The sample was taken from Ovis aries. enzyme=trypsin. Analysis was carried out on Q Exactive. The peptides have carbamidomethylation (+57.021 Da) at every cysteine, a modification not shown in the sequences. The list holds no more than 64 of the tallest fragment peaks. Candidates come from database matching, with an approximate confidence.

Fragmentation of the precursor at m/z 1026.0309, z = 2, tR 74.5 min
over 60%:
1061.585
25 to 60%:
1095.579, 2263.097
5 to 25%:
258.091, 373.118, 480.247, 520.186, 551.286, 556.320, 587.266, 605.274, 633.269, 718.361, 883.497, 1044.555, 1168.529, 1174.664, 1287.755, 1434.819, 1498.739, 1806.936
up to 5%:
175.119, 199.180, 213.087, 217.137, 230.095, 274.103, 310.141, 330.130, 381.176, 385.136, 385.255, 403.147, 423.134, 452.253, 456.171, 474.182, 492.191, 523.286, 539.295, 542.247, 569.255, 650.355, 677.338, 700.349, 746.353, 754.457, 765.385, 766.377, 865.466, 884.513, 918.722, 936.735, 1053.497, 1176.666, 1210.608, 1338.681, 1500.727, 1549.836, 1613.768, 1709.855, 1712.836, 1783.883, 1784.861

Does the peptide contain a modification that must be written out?
No, there is none to report.

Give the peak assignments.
{"175.119": "y1", "385.255": "y3", "865.466": "y7", "1061.585": "y9", "1174.664": "y10", "1287.755": "y11", "1434.819": "y12", "1549.836": "y13", "1709.855": "y14", "1806.936": "y15", "1044.555": "y9-NH3", "217.137": "a2", "373.118": "int(PCD)", "423.134": "int(CDF)", "520.186": "int(PCDF)", "633.269": "int(PCDFL)", "677.338": "int(PVQSQH)", "746.353": "int(PCDFLI)"}

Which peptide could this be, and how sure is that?
MIPCDFLIPVQSQHPIR [99%]